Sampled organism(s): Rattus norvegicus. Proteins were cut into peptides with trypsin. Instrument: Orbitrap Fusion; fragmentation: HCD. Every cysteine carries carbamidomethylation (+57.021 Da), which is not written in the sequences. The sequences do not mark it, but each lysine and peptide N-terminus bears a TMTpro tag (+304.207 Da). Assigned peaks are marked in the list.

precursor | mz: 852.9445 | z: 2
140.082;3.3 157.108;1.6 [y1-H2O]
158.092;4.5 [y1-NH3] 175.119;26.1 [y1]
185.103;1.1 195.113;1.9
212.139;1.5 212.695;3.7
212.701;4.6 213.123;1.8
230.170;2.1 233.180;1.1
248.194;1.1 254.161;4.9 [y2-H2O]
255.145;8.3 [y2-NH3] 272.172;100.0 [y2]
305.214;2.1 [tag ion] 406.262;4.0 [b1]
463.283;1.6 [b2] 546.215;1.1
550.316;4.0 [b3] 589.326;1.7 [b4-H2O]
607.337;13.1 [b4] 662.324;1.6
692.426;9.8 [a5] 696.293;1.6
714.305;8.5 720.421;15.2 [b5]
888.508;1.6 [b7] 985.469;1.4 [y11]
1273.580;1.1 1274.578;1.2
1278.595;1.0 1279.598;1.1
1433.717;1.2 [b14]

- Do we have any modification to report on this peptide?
  No, there is none to report.

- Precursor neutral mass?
  1703.874 Da, found by subtracting 1.00728 from the m/z and multiplying the difference by 2.

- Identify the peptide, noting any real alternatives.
  TGSGIPATGGGTGDPR
How sure: 0.99
Alternative assignments: n/a